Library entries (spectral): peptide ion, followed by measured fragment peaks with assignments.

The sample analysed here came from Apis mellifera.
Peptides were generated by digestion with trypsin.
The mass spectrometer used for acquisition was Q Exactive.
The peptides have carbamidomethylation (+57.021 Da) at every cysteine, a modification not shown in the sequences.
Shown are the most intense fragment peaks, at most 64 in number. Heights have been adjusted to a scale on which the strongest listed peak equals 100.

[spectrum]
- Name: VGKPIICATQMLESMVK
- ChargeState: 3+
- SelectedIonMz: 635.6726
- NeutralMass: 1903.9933
mz,Abundance %,annotation
110.071,3,
120.081,21,
129.102,12,a2
130.086,4,y1-NH3
133.043,1,C(cam) immonium
133.086,1,
136.075,6,
147.113,6,y1
163.071,2,
169.097,4,
173.129,1,
175.119,4,
183.113,1,b4-NH3 2+
183.150,5,
186.123,4,
190.051,64,
199.180,3,
200.139,2,
207.113,3,
211.143,5,
215.138,1,
228.133,2,
230.112,1,
246.181,1,y2
297.179,3,
302.091,1,
315.109,1,
315.176,1,
317.174,3,
324.227,1,
368.216,2,
374.175,1,
377.219,1,y3
464.252,4,y4
468.305,4,
495.326,1,b5
513.365,100,
516.249,1,
593.294,3,y5
608.408,4,b6
672.326,1,
690.343,4,
706.377,4,y6
707.367,1,
711.662,2,
739.342,1,
768.439,1,b7
837.414,8,y7
949.439,2,
965.472,2,y8
1279.026,1,
1402.540,2,
Chance of being right: 99%